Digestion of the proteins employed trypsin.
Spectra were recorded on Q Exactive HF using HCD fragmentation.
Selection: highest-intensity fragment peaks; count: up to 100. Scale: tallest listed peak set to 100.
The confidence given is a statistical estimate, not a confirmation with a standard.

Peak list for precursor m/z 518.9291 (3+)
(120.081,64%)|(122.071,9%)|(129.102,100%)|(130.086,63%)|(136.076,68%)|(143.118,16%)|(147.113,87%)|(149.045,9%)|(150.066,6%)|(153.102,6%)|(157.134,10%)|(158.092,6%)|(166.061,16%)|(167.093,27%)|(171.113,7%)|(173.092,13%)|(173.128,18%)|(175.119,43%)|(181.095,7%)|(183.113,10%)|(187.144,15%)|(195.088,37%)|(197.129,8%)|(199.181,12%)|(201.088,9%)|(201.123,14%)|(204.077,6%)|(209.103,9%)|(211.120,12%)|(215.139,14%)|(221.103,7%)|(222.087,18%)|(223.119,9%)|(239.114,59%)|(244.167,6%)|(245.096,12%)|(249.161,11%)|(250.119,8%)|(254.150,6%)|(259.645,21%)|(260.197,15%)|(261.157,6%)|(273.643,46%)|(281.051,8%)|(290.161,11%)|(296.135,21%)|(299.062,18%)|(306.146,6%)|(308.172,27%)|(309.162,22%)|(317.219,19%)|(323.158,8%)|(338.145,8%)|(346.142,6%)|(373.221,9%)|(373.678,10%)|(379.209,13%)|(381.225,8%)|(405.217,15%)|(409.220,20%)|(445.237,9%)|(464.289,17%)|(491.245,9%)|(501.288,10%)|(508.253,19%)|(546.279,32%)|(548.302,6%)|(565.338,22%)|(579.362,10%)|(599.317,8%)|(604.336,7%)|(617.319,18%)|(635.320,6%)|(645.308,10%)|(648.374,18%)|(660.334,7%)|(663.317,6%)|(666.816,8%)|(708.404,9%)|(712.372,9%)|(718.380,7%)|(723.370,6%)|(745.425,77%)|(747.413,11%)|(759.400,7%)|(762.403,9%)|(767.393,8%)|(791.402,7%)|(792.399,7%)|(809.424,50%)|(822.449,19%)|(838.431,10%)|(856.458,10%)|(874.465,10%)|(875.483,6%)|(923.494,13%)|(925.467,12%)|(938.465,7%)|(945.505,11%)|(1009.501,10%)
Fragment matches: imm. F = 120.081; y1-H2O+ = 129.102; y1-NH3+ = 130.086; y1+ = 147.113; a2+ = 211.120; b2-H2O+ = 221.103; b2+ = 239.114; y2+ = 260.197; b5++ = 273.643; b3+ = 296.135; TFG internal = 306.146; HGI internal = 308.172; b6++ = 309.162; y3+ = 317.219; HAE internal = 338.145; PM[Oxidation]T internal = 346.142; GIHA internal = 379.209; a4+ = 381.225; y7++ = 405.217; b4+ = 409.220; y4+ = 464.289; b5+ = 546.279; y5+ = 565.338; b6+ = 617.319; y6-CH4SO+ = 648.374; PM[Oxidation]TFGL internal = 663.317; y6+ = 712.372; y7-CH4SO+ = 745.425; y7-NH3+ = 792.399; y7+ = 809.424; y8-CH4SO+ = 874.465; y8+ = 938.465; y9-CH4SO+ = 945.505; y9+ = 1009.501
Best hit: THGIHAEPM[Oxidation]TFGLK (confident)
Elemental formula: C69H107N19O20S | Precursor error: -0.4 ppm | Share of listed intensity explained: 53% | Backbone bonds with an ion: 12 of 13 | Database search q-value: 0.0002 | Order not fixed by the main ion series: T1-H2